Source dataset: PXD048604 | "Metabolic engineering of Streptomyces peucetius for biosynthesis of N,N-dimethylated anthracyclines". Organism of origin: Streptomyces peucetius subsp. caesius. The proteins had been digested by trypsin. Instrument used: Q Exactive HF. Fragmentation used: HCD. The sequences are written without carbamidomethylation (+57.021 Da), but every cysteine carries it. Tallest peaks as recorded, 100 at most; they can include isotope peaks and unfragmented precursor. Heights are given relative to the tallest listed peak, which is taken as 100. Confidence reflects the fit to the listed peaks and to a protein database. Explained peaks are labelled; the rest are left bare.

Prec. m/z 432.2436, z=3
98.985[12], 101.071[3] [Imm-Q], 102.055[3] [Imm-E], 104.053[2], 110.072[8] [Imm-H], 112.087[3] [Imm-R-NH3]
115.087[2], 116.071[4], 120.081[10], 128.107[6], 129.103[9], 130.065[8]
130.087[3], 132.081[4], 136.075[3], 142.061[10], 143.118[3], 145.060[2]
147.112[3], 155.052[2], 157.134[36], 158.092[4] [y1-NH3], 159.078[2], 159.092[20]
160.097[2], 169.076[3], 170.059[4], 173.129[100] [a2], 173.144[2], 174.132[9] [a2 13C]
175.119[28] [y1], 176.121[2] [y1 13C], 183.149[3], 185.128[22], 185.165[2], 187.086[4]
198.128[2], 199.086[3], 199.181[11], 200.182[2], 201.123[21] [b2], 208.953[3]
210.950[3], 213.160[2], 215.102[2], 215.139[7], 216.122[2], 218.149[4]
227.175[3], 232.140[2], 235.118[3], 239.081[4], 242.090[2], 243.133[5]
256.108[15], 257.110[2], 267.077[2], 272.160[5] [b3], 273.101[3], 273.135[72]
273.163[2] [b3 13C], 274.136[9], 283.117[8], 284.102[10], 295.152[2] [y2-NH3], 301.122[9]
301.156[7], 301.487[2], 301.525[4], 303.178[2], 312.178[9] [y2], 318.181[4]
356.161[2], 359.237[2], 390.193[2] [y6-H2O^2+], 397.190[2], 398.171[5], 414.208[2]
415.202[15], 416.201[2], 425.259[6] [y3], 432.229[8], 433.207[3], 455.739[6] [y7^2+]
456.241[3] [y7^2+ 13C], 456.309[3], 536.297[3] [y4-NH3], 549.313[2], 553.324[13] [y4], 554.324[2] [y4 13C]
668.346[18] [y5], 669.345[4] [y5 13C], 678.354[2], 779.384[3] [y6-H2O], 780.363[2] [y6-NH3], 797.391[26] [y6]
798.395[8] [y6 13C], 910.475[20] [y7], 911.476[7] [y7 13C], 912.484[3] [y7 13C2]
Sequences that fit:
1. SLALLEDQLHR [confident]
Modified residues: none
Monoisotopic mass: 1293.7041 Da
Precursor error: +3.8 ppm
Share of listed intensity explained: 43%
Cleavages seen: 9 of 10
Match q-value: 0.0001
Species: Streptomyces peucetius
Order not fixed by the main ion series: S1-L2